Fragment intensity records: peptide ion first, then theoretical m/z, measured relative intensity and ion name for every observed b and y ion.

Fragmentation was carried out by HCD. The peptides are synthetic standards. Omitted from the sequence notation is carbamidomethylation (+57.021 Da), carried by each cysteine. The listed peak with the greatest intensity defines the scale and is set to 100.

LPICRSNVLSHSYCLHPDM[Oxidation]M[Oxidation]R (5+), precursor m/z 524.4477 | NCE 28
175.119 : 5 [y1]
211.144 : 38 [b2]
341.138 : 100 [y5²⁺]
409.668 : 5 [y6²⁺]
426.564 : 8 [b11³⁺]
447.851 : 5 [y10³⁺]
455.575 : 4 [b12³⁺]
469.190 : 11 [y3]
470.755 : 17 [b8²⁺]
493.537 : 23 [y11³⁺]
522.548 : 15 [y12³⁺]
546.225 : 16 [y8²⁺]
560.243 : 11 [y13³⁺]
646.654 : 8 [b16³⁺]
671.273 : 43 [y10²⁺]
681.269 : 49 [y5]
739.802 : 9 [y11²⁺]
765.668 : 10 [y18³⁺]
766.359 : 6 [b19³⁺]
783.318 : 18 [y12²⁺]
844.406 : 22 [b14²⁺]
900.948 : 5 [b15²⁺]
940.503 : 6 [b8]

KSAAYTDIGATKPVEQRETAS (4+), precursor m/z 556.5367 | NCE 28
106.050 : 9 [y1]
177.087 : 1 [y2]
216.134 : 1 [b2]
287.171 : 1 [b3]
311.663 : 1 [b6²⁺]
358.208 : 5 [b4]
369.177 : 2 [b7²⁺]
403.215 : 1 [b12³⁺]
425.719 : 1 [b8²⁺]
454.230 : 1 [b9²⁺]
489.748 : 1 [b10²⁺]
496.267 : 2 [y14³⁺]
508.754 : 2 [y9²⁺]
521.272 : 10 [b5]
540.272 : 1 [b11²⁺]
563.278 : 1 [y5]
568.292 : 1 [y16³⁺]
572.801 : 4 [y10²⁺]
604.320 : 4 [b12²⁺]
606.323 : 1 [b17³⁺]
622.320 : 4 [b6]
623.325 : 8 [y11²⁺]
649.337 : 1 [b18³⁺]
658.844 : 11 [y12²⁺]
683.020 : 4 [b19³⁺]
687.355 : 100 [y13²⁺]
706.699 : 9 [b20³⁺]
737.346 : 58 [b7]
743.897 : 9 [y14²⁺]
801.410 : 5 [y15²⁺]
820.380 : 1 [y7]
850.430 : 3 [b8]
907.452 : 2 [b9]
919.448 : 1 [y8]
933.466 : 5 [y17²⁺]
978.489 : 1 [b10]
1016.501 : 16 [y9]
1079.537 : 1 [b11]

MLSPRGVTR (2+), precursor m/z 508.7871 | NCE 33
175.119 : 100 [y1]
245.132 : 52 [b2]
332.164 : 21 [b3]
343.209 : 34 [y6²⁺]
386.725 : 25 [y7²⁺]
432.257 : 18 [y4]
585.318 : 6 [b5]
642.339 : 29 [b6]
772.442 : 6 [y7]
842.455 : 34 [b8]